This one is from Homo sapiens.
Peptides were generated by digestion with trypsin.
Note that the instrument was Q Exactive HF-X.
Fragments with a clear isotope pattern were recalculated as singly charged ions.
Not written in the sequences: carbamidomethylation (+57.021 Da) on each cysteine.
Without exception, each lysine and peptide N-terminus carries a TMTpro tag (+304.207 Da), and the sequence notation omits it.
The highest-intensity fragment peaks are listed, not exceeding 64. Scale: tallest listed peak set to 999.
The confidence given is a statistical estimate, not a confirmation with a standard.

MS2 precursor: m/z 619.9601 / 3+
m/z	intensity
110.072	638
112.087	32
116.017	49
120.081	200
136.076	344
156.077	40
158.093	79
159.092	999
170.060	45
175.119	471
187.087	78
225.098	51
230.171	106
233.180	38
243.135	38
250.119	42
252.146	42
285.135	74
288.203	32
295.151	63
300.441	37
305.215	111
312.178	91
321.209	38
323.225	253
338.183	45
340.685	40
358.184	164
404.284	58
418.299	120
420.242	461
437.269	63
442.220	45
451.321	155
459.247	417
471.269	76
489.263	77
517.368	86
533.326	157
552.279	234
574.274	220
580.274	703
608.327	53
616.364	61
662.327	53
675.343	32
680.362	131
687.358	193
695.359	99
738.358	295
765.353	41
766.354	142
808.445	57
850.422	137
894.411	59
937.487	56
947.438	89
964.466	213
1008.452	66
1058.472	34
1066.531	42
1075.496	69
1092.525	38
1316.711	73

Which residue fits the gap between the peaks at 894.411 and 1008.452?
Gap 114.041: asparagine (N), residue mass 114.043.

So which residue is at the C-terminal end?
The residue is arginine (R).

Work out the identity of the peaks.
110.072 is H immonium, 112.087 is R-NH3 immonium, 120.081 is F immonium, 136.076 is Y immonium, 158.093 is y1-NH3, 159.092 is W immonium, 175.119 is y1, 285.135 is int. FH, 295.151 is y2-NH3, 305.215 is intact tag, 312.178 is y2, 420.242 is b1, 442.220 is y3-NH3, 459.247 is y3, 552.279 is a2, 574.274 is y4, 580.274 is b2, 687.358 is y5, 738.358 is a3, 766.354 is b3, 850.422 is y6, 894.411 is b4, 947.438 is y7-NH3, 964.466 is y7, 1008.452 is b5, 1075.496 is y8-NH3, 1092.525 is y8

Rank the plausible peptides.
N[+0.9840]CWQNYLDFHR
Reliability: 99%

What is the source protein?
Cytochrome c oxidase subunit 6B1 (COX6B1, P14854), residues 29 to 39.

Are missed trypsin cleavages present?
None were missed.

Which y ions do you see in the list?
y1, y2, y3, y4, y5, y6, y7 and y8.

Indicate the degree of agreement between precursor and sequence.
The calculated m/z equals 619.9602; accordingly, the error equals -0.2 ppm.